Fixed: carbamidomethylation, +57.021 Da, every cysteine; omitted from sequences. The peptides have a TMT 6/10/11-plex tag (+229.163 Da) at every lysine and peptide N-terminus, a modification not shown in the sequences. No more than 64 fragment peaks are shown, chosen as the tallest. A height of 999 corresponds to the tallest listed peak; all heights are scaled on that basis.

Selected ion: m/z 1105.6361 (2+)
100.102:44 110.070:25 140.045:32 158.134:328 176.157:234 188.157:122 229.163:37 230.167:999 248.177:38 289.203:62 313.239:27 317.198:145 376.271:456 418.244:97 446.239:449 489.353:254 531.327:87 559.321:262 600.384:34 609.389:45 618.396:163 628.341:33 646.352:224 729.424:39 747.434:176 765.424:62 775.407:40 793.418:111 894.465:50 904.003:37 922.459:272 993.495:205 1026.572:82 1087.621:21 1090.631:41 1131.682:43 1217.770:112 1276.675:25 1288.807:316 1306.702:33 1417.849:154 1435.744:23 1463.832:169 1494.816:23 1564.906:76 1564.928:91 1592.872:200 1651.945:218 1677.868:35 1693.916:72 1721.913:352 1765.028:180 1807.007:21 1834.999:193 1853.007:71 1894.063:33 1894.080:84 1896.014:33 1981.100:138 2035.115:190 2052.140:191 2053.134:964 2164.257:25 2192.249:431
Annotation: 376.271 (y1 +K); 489.353 (y2 +L); 618.396 (y3 +E); 747.434 (y4 +E); 1217.770 (y6 +LK); 609.389 (y6^2); 1288.807 (y7 +A); 1417.849 (y8 +E); 1564.928 (y9 +F); 1651.945 (y10 +S); 1765.028 (y11 +L); 1894.080 (y12 +E); 317.198 (b1 +S); 446.239 (b2 +E); 559.321 (b3 +L); 646.352 (b4 +S); 793.418 (b5 +F); 922.459 (b6 +E); 993.495 (b7 +A); 1463.832 (b9 +LK); 1592.872 (b10 +E); 1721.913 (b11 +E); 1834.999 (b12 +L); 600.384 (y3-18); 729.424 (y4-18); 628.341 (b4-18); 775.407 (b5-18); 289.203 (a1); 418.244 (a2); 531.327 (a3); 765.424 (a5); 894.465 (a6); 1693.916 (a11); 1807.007 (a12); 230.167 (cleaved tag)
First choice: SELSFEALKEELK
Est. probability: 90%
Elemental formula: C92[13C]12H171N18[15N]3O30; Precursor mass error: -10.8 ppm; Intensity explained: 65%; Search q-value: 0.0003; Taxon: Nematostella vectensis

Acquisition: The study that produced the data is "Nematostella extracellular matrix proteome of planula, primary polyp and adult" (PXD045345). Source organism: Nematostella vectensis. Sample conditions: material: decellularized mesoglea (extracellular matrix). The proteins underwent trypsin digestion. MS/MS acquired on Q Exactive.